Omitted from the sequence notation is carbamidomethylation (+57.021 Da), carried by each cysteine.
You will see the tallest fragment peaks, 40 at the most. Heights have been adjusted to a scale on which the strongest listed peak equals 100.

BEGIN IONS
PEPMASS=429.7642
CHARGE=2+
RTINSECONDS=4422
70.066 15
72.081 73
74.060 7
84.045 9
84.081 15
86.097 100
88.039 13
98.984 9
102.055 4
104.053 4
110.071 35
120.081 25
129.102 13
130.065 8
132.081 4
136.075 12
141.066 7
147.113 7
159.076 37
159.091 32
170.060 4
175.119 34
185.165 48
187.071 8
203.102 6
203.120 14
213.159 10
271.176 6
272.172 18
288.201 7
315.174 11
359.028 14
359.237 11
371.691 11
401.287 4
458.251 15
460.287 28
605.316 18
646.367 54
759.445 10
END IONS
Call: VLWTAIR, 99%
Modified residues: none | Molecular formula: C41H67N11O9 | Theoretical neutral mass: 857.5123 Da | Intensity explained: 57% | Bonds covered: 6 of 6 | Neutral mass: 857.514 Da
Assigned peaks:
  72.081 immonium V
  74.060 immonium T
  86.097 immonium L/I
  159.091 immonium W
  175.119 y1
  185.165 a2
  213.159 b2
  271.176 y2-17
  288.201 y2
  315.174 y5-17^2
  359.237 y3
  460.287 y4
  646.367 y5
  759.445 y6

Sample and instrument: Sample species: Mytilus edulis. Sample details: material: digestive gland mitochondria; extract: phosphoprotein enrichment; treatment: hypoxia-reoxygenation (10 min anoxia, 15 min reoxygenation). Protease: trypsin. Run on Q Exactive.